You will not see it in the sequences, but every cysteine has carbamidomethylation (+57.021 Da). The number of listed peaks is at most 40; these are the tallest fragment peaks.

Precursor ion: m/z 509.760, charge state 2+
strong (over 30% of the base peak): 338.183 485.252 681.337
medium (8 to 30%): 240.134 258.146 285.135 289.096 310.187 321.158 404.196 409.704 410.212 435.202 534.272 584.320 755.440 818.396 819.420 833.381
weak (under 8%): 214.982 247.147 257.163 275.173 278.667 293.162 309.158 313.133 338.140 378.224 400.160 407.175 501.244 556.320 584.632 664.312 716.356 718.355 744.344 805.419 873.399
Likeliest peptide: K[+72.0211]HFVCQK
Conf.: 0.90
Mods: lactylation on K1; Chemical formula: C45H71N13O12S; Monoisotopic mass: 1017.5066 Da; Matched intensity: 75%; Backbone bonds with an ion: 5 of 6; Stretches of unproven order: Q6-K7
Labelled peaks: [(247.147, "internal FV"), (257.163, "y2-H2O"), (258.146, "y2-NH3"), (275.173, "y2"), (285.135, "internal HF"), (289.096, "internal CQ"), (310.187, "a2"), (321.158, "b2-NH3"), (338.183, "b2"), (407.175, "internal FVC"), (409.704, "y6²⁺"), (435.202, "y3"), (485.252, "b3"), (501.244, "prec-NH3²⁺"), (534.272, "y4"), (584.320, "b4"), (664.312, "y5-NH3"), (681.337, "y5"), (716.356, "a5"), (744.344, "b5"), (818.396, "y6")]

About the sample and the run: Sample source (organism): Homo sapiens. Recorded for this sample: strain: HepG2; material: cells; health: hepatoblastoma; genotype: SIRT1 knockout; extract: lysine lactylation peptide enrichment (pan anti-Kla). Digestion of the proteins employed trypsin. The instrument was Q Exactive HF, and the fragmentation method was HCD.